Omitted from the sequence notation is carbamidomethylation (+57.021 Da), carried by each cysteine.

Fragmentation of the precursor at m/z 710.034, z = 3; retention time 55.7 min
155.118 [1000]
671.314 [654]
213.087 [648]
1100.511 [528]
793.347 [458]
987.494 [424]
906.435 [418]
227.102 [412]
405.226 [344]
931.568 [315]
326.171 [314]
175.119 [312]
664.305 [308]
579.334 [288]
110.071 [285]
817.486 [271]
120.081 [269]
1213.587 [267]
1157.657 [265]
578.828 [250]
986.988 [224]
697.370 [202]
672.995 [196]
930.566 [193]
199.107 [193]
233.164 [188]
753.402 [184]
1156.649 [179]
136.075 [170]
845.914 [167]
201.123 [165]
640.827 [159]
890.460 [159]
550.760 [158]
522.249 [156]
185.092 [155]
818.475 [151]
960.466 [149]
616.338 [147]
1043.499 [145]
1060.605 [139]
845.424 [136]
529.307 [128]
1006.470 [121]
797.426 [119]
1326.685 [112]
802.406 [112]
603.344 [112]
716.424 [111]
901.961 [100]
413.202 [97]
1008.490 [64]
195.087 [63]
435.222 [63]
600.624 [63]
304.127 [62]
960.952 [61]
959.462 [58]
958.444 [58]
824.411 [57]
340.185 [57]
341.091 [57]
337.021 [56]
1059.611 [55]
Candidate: (ac)-IPDISSFLLGHIEGSDMVR - 0.90
Mods: acetylation on the N-terminus | Chemical formula: C94H150N24O30S | Monoisotopic mass: 2127.0670 Da | Explained intensity: 38% | Bonds covered: 11 of 18 | Order not shown by the fragments: P2-I4, S5-F7, G14-D16, M17-V18
Peak assignments: 110.07 -> Imm-H, 120.08 -> Imm-F, 175.12 -> y1, 326.17 -> int PDI, 340.19 -> a3, 405.23 -> y3, 413.20 -> int PDIS, 435.22 -> int ISSF, 522.25 -> y9++, 550.76 -> y10++, 664.31 -> y6, 793.35 -> y7, 802.41 -> b7, 824.41 -> y15++, 906.44 -> y8, 986.99 -> y18++, 987.49 -> y18++ 13C, 1043.50 -> y9, 1100.51 -> y10, 1213.59 -> y11, 1326.69 -> y12

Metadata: Taxon: Homo sapiens. Digestion protease: trypsin. Acquired with HCD fragmentation.